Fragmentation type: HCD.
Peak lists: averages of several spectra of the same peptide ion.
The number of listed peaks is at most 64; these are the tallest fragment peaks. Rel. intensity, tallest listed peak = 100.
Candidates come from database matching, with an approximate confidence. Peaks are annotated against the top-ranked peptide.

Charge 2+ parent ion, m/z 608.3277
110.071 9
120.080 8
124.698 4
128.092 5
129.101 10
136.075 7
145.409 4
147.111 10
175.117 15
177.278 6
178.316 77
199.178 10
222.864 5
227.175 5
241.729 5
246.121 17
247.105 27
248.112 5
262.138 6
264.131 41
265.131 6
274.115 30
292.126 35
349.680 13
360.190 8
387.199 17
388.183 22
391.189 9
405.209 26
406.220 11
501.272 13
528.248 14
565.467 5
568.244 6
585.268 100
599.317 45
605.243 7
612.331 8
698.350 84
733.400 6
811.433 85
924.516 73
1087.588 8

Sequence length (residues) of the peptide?
It contains 10 residues.

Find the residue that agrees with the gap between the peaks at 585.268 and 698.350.
The spacing comes out at 113.082. That corresponds to leucine or isoleucine (L/I), residue mass 113.084.

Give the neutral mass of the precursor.
1214.641 Da = 2 × (m/z − 1.00728).

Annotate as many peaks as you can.
175.117: y1 | 391.189: y3 | 528.248: y4 | 585.268: y5 | 698.350: y6 | 349.680: y6++ | 811.433: y7 | 406.220: y7++ | 924.516: y8 | 292.126: b2 | 405.209: b3 | 568.244: y5-NH3 | 274.115: b2-H2O | 387.199: b3-H2O | 388.183: b3-NH3 | 264.131: a2 | 599.317: parent-H2O++ | 199.178: internal II-CO | 227.175: internal II | 110.071: H immonium | 136.075: Y immonium | 265.131: a2 isotope

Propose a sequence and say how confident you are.
QYIIIGHSER
Estimated probability: 0.99
Not ruled out: n/a

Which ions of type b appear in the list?
b2 and b3.

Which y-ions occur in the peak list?
y1, y3, y4, y5, y6, y7 and y8.